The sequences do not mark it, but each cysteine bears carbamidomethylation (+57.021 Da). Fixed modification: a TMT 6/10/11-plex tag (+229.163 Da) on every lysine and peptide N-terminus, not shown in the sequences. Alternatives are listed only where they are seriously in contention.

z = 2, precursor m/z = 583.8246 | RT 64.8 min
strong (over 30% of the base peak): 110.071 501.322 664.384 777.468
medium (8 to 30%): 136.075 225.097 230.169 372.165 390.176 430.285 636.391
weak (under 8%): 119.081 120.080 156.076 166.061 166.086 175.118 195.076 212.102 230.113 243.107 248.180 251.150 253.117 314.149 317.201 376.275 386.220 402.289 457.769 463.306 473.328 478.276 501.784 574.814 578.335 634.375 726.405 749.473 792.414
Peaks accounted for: 110.071 = immonium H, 120.080 = immonium F, 136.075 = immonium Y, 166.086 = y1, 225.097 = internal HS, 230.169 = whole tag, 251.150 = internal IH, 253.117 = y2, 317.201 = b1, 372.165 = y3-H2O, 390.176 = y3, 402.289 = a2, 430.285 = b2, 457.769 = b6++, 473.328 = a3, 501.322 = b3, 574.814 = parent-H2O++, 636.391 = a4, 664.384 = b4, 749.473 = a5, 777.468 = b5
Match: SLAYIHSF
Chance of being right: 99%
Molecular formula: C53[13C]4H84N11[15N]O14
Calculated mass: 1165.6334 Da
Share of listed intensity explained: 87%
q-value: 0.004
Neutral mass: 1165.635 Da
Termini: one end was not made by the enzyme
Residues the ladder does not order: none

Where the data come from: Species listed for the study: Homo sapiens and Mus musculus. Sample conditions: method: TMT isobaric labelling, high pH reversed-phase fractionation, nanoLC-MS/MS DDA; fraction: fraction 3. Peptides were generated by digestion with trypsin. The peptide ions were fragmented by HCD.